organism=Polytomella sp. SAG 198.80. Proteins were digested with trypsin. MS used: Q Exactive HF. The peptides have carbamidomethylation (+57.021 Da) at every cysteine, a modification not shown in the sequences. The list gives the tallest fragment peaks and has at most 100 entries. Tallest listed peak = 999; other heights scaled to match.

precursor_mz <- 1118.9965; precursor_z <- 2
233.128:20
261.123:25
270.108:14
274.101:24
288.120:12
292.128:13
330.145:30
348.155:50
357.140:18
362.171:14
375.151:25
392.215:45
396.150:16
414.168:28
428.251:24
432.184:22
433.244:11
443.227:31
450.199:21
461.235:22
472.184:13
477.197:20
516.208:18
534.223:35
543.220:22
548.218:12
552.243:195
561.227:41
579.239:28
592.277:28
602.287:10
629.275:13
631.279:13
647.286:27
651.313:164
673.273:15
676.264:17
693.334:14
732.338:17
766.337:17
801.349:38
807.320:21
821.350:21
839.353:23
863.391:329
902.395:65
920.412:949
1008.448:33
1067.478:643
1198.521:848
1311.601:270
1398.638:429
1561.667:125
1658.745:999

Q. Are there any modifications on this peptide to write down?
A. None.

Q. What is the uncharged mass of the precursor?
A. Take the m/z, subtract 1.00728, multiply what remains by 2, and you get 2235.978 Da.

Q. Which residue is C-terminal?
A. K, lysine.

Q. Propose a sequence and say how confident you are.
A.
1) GFSGETPYSIMFGPDVCGSTK (confidence 0.95)

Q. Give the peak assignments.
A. PY-CO internal at 233.13; PY internal at 261.12; GPD internal at 270.11; SGE internal at 274.10; GET internal at 288.12; b3 at 292.13; PYS-H2O internal at 330.15; PYS internal at 348.16; TPY internal at 362.17; SGET internal at 375.15; y4 at 392.22; PYSI internal at 461.24; PDVC internal at 472.18; y5 at 552.24; b6-H2O at 561.23; b6 at 579.24; PYSIM internal at 592.28; y6 at 651.31; y7 at 766.34; b8-H2O at 821.35; b8 at 839.35; y8 at 863.39; y9-H2O at 902.40; y9 at 920.41; y10 at 1067.48; y11 at 1198.52; y12 at 1311.60; y13 at 1398.64; y15 at 1658.75

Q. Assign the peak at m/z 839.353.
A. You are looking at b8 at m/z 839.353, which corresponds to the first 8 residues (GFSGETPY), charge 1+.

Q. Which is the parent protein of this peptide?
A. Calreticulin (PPAR00522_LOCUS11289, A0A7S0YGD2, Polytomella parva), residues 121 to 141.

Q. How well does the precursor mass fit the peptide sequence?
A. We calculate m/z 1118.9981, so the error is -1.4 ppm.